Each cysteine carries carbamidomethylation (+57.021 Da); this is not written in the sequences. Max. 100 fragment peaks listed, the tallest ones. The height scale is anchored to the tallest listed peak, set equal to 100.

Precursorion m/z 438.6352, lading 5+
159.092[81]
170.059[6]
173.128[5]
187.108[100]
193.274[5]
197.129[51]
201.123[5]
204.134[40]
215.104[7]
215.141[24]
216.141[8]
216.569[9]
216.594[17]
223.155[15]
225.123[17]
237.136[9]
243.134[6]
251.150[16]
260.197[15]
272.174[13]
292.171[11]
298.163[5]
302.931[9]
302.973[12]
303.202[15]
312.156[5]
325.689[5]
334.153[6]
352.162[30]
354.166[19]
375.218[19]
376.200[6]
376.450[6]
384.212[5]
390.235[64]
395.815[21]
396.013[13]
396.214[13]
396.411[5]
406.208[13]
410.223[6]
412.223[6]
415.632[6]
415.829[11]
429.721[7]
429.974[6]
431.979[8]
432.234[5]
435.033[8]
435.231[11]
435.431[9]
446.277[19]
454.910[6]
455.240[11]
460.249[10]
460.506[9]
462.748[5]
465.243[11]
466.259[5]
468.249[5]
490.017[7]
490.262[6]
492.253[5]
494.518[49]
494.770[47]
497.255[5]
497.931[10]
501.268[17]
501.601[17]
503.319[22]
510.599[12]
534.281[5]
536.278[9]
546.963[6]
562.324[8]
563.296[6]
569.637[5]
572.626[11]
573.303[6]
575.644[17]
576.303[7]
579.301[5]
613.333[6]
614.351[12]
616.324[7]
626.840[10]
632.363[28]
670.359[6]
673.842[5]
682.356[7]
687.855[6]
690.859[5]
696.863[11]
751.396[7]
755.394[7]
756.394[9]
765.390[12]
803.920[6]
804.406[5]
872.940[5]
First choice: DVHLSKEQESRLPSHWLK 99%
Elemental formula: C97H153N29O29
Explained intensity: 37%
From protein: Protein polybromo-1 (PBRM1, Q86U86)
Location: 1637-1654
Stretches of unproven order: S5-K6, S10-L12, L17-K18
Peak labels:
187.108  a2
159.092  immonium W
352.162  b3
395.815  y16^5
446.277  y3
375.218  y9^3
575.644  y14^3
260.197  y2
396.013  y16^5 iso1
396.214  y16^5 iso2
415.829  y17^5 iso1
435.231  precursor-NH3^5
292.171  y4^2
465.243  b4
626.840  y10^2
435.431  precursor-NH3^5 iso1
536.278  b14^3
562.324  y9^2
435.033  precursor-H2O^5
682.356  y11-NH3^2
755.394  y12^2
215.104  b2
751.396  b13-H2O^2
803.920  b14^2
334.153  b3-H2O
415.632  y17^5
613.333  y15^3
670.359  y5
432.234  y7-NH3^2
384.212  y6^2
396.411  y16^5 iso3
690.859  y11^2
Apparently also in the isolation window: ELEISVGK, charge 2, m/z 437.75; its peaks: y2 204.134, b2 243.134, y3 303.202, y4 390.235, y5 503.319, y6 632.363

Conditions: The sample was taken from Homo sapiens. Conditions of this sample: strain: HEK293; material: cells; extract: FLAG immunoprecipitation. Protease for the digest: trypsin. Tandem mass spectra were obtained on Q Exactive HF by means of HCD fragmentation.